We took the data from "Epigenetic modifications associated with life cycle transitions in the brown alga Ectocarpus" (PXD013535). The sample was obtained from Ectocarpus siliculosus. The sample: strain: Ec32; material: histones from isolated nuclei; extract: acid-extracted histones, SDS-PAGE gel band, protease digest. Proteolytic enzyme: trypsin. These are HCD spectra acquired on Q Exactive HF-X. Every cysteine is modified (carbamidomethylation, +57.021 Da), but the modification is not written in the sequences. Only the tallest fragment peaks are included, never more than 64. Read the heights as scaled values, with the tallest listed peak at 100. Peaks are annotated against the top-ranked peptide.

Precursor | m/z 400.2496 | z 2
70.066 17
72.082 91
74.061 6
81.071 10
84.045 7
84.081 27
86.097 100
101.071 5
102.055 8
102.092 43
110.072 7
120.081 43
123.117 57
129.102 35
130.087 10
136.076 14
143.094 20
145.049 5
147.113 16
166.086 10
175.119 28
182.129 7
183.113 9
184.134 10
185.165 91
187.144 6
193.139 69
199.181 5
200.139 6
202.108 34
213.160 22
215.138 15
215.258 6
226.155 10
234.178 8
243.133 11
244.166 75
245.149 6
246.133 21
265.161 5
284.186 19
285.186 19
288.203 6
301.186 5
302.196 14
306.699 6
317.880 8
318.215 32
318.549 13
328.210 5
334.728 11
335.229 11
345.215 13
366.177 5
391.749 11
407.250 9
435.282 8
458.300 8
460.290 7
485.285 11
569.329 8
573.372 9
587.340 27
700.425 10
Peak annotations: 147.113 [y1+ +K], 244.166 [y2+ +P], 345.215 [y3+ +T], 458.300 [y4+ +I], 587.340 [y5+ +E], 700.425 [y6+ +L], 213.160 [b2+ +VL], 129.102 [y1-H2O+], 130.087 [y1-NH3+], 226.155 [y2-H2O+], 569.329 [y5-H2O+], 185.165 [a2+], 70.066 [imm(P)], 72.082 [imm(V)], 74.061 [imm(T)], 84.045 [imm(E-H2O)], 84.081 [imm(K-NH3)], 86.097 [imm(L/I)], 102.055 [imm(E)]
Interpretation: VLEITPK (confidence 0.99)
Calculated monoisotopic mass: 798.4851 Da | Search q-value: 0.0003 | Protein: Fructose-1,6-bisphosphatase, cytosolic (Esi_0142_0023, D7FK80) | Residues: 214-220 | Species: Ectocarpus siliculosus | Precursor neutral mass: 798.485 Da